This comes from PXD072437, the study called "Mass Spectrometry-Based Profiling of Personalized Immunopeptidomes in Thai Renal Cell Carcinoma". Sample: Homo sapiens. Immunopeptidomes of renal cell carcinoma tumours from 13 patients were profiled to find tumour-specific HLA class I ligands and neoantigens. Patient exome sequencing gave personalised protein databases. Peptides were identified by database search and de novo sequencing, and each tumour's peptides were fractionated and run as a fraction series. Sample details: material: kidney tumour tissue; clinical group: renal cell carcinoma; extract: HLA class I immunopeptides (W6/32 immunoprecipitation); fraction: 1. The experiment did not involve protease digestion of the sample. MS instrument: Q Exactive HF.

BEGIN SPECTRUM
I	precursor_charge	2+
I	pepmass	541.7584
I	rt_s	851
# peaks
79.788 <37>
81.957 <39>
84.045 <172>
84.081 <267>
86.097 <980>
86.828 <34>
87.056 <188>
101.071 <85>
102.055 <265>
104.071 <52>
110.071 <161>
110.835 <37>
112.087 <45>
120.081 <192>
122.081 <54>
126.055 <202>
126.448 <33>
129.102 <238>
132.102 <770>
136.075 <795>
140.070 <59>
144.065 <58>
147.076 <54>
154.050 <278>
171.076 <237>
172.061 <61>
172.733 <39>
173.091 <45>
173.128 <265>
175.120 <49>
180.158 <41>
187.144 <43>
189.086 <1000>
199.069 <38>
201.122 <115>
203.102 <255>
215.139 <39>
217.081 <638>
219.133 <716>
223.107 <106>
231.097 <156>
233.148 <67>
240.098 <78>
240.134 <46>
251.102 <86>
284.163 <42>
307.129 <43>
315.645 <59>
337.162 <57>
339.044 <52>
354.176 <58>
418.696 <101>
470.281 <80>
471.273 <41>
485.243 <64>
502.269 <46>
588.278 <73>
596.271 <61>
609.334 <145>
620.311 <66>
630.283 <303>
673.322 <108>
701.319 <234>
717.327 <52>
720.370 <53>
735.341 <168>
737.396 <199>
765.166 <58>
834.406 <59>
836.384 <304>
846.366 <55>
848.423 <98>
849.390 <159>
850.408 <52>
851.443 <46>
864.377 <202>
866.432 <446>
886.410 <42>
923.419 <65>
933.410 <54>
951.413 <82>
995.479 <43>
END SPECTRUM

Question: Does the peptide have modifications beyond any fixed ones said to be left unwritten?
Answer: None.

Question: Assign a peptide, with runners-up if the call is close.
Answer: SEEQRAYSL
Chance of being right: 99%
Close rivals: n/a

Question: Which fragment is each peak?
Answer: a2 = 189.09, imm. L/I = 86.10, imm. Y = 136.08, y1 = 132.10, y2 = 219.13, b2 = 217.08, y7 = 866.43, a7 = 836.38, b5 = 630.28, imm. E = 102.06, b6 = 701.32, b7 = 864.38, y6 = 737.40, imm. E-H2O = 84.05, y5 = 609.33, y2-H2O = 201.12, a6 = 673.32, int YS-CO = 223.11, y7-H2O = 848.42, int YS = 251.10, imm. Q = 101.07, b8 = 951.41, a8 = 923.42, int EQRA = 485.24, b5++ = 315.65, b7-H2O = 846.37, b8-H2O = 933.41, y6-NH3 = 720.37, imm. R-NH3 = 112.09, y8 = 995.48, b5-NH3++ = 307.13, b2-H2O = 199.07

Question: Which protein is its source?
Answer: Rho guanine nucleotide exchange factor 28 (ARHGEF28, Q8N1W1), residues 581 to 589.

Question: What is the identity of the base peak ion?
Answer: The ion a2 gives the peak at m/z 189.086; it corresponds to the first 2 residues (SE), charge 1+, minus CO.

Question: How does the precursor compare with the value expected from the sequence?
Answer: Referenced to the computed m/z of 541.7593, the error is -1.6 ppm.

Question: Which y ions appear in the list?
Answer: y1, y2, y5, y6, y7 and y8.